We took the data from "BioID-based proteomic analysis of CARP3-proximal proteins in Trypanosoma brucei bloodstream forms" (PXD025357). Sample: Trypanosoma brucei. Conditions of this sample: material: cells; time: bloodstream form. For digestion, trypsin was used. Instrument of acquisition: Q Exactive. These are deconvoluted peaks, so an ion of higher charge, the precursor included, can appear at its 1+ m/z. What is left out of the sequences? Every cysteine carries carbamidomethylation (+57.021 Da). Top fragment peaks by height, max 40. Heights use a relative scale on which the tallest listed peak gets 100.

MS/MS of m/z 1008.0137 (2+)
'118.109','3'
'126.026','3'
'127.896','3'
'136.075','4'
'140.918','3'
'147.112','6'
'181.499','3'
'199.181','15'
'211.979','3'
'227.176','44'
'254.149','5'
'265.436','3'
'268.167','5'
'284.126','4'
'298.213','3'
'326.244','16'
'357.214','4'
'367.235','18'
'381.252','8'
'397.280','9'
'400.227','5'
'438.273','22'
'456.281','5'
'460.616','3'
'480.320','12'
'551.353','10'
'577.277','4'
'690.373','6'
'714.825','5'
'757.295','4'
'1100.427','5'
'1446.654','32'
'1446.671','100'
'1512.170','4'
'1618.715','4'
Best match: ILVATAPDATQEDIDDVTK (0.90)
Mods: none
Chemical formula: C86H143N21O34
Calculated monoisotopic mass: 2014.0106 Da
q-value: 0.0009
Measured neutral mass: 2014.013 Da
Peak identities: y1 at 147.112 | a2 at 199.181 | b2 at 227.176 | internal APD at 284.126 | b3 at 326.244 | b4 at 397.280 | b5-H2O at 480.320 | b6-H2O at 551.353 | y5 at 577.277 | y6 at 690.373 | y13-H2O++ at 714.825 | y13 at 1446.654